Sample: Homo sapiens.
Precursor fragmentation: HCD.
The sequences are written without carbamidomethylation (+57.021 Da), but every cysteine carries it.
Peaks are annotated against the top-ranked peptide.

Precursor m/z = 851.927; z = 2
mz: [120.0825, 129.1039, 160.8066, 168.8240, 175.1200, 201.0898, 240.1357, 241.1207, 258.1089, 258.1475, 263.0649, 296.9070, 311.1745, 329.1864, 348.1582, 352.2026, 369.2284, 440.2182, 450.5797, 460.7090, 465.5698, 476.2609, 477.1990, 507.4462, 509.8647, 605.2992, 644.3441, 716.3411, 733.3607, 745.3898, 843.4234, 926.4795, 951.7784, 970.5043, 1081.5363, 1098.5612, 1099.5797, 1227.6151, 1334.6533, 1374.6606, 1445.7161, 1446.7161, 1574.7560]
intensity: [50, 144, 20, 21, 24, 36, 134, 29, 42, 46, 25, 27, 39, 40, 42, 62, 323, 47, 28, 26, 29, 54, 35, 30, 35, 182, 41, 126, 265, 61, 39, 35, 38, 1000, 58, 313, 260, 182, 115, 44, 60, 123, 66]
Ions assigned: {"175.1200": "y1", "369.2284": "y3", "644.3441": "y6", "745.3898": "y7", "970.5043": "y9", "1098.5612": "y10", "1227.6151": "y11", "1374.6606": "y12", "1445.7161": "y13", "1574.7560": "y14", "258.1475": "b2", "329.1864": "b3", "476.2609": "b4", "605.2992": "b5", "733.3607": "b6", "1334.6533": "b12", "716.3411": "b13 2+", "352.2026": "y3-NH3", "1081.5363": "y10-NH3", "240.1357": "b2-H2O", "241.1207": "b2-NH3", "311.1745": "b3-H2O", "843.4234": "parent-NH3 2+", "201.0898": "EA internal", "258.1089": "EQ internal", "348.1582": "EAF internal", "477.1990": "EAFE internal", "120.0825": "imm F"}
Sequences that fit:
1. KEAFEQPQTSSTPPR, 99%
PTMs: none | Calculated mass: 1701.8322 Da | Matched intensity: 80% | Cleavages seen: 11 of 14 | Protein match: Dual specificity mitogen-activated protein kinase kinase 6 (MAP2K6, P52564) | Location: 17-31 | Precursor neutral mass: 1701.839 Da | Stretches of unproven order: P7-Q8, S10-T12